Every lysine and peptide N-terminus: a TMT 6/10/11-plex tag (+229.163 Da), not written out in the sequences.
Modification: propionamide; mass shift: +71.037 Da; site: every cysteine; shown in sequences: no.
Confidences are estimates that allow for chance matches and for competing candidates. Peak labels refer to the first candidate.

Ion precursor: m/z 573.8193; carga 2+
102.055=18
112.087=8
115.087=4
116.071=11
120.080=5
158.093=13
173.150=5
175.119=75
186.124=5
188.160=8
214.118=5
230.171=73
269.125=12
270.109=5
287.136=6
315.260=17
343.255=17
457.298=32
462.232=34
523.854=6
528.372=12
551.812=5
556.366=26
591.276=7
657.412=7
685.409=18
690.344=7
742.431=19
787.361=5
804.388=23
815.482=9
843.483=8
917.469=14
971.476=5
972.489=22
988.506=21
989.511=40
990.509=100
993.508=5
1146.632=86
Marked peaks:
- 175.12: y1 +R
- 462.23: y4 +GTE
- 591.28: y5 +E
- 690.34: y6 +V
- 804.39: y7 +N
- 343.26: b1 +L
- 457.30: b2 +N
- 556.37: b3 +V
- 685.41: b4 +E
- 742.43: b5 +G
- 843.48: b6 +T
- 158.09: y1-NH3
- 287.14: y2-NH3
- 787.36: y7-NH3
- 315.26: a1
- 528.37: a3
- 657.41: a4
- 815.48: a6
- 1146.63: prec
- 186.12: internal-NV-CO
- 214.12: internal-NV
- 102.06: Imm-E
- 112.09: Imm-R-NH3
- 230.17: whole tag
Best candidate: LNVEGTER 0.99
Theoretical neutral mass: 1145.6243 Da; Precursor error: -0.3 ppm; Explained intensity: 67%; Backbone bonds with an ion: 7 of 7; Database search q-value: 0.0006; Neutral mass: 1145.624 Da; Order not shown by the fragments: none

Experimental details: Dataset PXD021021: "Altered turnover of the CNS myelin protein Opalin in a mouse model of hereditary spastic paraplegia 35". Sample source (organism): Mus musculus. Sample details: material: brain myelin; mixed conditions: wild type and FA2H knockout at 6, 13 and 17 months. Digest: trypsin. Acquisition was done on LTQ Orbitrap Velos. Where isotope peaks gave a fragment's charge, it was converted to its singly charged m/z.